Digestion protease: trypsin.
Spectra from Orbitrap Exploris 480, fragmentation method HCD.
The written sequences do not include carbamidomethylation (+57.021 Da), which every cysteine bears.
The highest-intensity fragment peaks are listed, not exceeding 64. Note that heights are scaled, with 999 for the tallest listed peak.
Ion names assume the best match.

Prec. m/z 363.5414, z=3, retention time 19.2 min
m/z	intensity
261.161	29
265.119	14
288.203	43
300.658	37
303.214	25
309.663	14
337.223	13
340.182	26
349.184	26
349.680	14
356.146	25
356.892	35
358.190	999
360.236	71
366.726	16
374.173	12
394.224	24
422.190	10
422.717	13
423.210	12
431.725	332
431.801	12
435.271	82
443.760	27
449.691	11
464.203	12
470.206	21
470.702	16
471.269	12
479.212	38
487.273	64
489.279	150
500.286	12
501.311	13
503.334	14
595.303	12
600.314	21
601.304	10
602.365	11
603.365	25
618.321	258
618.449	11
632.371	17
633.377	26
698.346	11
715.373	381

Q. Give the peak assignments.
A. 303.214: y2; 360.236: y3; 489.279: y4; 618.321: y5; 309.663: y5^2; 715.373: y6; 358.190: y6^2; 431.725: y7^2; 471.269: y4-H2O; 600.314: y5-H2O; 300.658: y5-H2O^2; 698.346: y6-NH3; 349.184: y6-H2O^2; 349.680: y6-NH3^2; 422.717: y7-H2O^2; 423.210: y7-NH3^2; 261.161: internal-LF; 356.146: internal-PEE; 374.173: internal-FPE

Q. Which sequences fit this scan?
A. LLFPEEGKR (prob. 99%)

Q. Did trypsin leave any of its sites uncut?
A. 1 missed: after K8.

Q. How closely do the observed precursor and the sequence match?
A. Taking 363.5415 as the calculated m/z, the error equals -0.2 ppm.